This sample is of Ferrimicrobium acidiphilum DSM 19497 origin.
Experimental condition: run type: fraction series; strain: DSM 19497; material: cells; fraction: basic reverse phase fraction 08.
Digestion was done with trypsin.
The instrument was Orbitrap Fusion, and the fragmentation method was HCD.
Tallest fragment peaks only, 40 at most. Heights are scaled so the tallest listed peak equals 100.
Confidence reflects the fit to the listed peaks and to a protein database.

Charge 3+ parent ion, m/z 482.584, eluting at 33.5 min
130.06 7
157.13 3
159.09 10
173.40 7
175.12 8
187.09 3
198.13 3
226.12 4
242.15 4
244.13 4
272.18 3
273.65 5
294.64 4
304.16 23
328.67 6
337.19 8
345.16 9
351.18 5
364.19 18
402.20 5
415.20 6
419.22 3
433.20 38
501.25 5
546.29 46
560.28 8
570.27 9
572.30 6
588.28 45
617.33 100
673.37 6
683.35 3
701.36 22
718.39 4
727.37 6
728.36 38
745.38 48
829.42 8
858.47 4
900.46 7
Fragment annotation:
175.12: y1
304.16: y2
433.20: y3
546.29: y4
273.65: y4²⁺
617.33: y5
745.38: y6
858.47: y7
244.13: b2
402.20: b4
588.28: b5
294.64: b5²⁺
701.36: b6
351.18: b6²⁺
829.42: b7
900.46: b8
727.37: y6-H2O
728.36: y6-NH3
364.19: y6-H2O²⁺
226.12: b2-H2O
570.27: b5-H2O
683.35: b6-H2O
560.28: a5
673.37: a6
242.15: LQ internal
345.16: SAW internal
159.09: immonium W
Proposed sequence: DKSAWLQALEER - confident, 99%
Explained intensity: 88%
Protein match: Uncharacterized protein (FEAC_18820, A0A0D8FSZ4)